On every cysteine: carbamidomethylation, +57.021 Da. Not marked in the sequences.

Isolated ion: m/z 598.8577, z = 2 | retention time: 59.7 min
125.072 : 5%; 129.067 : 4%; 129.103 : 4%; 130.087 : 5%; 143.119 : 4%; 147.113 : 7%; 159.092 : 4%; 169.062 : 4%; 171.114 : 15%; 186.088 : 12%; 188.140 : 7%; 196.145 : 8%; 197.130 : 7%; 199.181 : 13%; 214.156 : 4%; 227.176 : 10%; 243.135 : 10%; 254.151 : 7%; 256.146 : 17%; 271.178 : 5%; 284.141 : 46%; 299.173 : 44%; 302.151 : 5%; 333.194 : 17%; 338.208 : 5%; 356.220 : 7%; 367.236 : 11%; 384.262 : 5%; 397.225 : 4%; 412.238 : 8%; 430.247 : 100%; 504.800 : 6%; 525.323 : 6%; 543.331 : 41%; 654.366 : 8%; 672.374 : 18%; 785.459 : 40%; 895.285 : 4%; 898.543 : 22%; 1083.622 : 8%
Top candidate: LGQILELPWK, confident
Mods: none
Molecular formula: C58H93N13O14
Intensity explained: 87%
Protein's organism: Homo sapiens
Observed mass: 1195.701 Da
Ion assignments: y3 (430.25), int(PW) (284.14), b3 (299.17), y4 (543.33), y6 (785.46), y7 (898.54), y5 (672.37), int(PW-CO) (256.15), y2 (333.19), b2 (171.11), int(IL-CO) (199.18), int(GQ) (186.09), int(LE) (243.14), int(IL) (227.18), y5-H2O (654.37), y3-H2O (412.24), y9 (1083.62), int(ILE) (356.22), y1 (147.11), y4-H2O (525.32), y8-H2O^2+ (504.80), a3 (271.18), y1-NH3 (130.09), int(ILE-H2O) (338.21), imm(W) (159.09), y1-H2O (129.10), a2 (143.12), int(LPW) (397.23)

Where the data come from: Sampled organism(s): Homo sapiens. Fragmentation | HCD.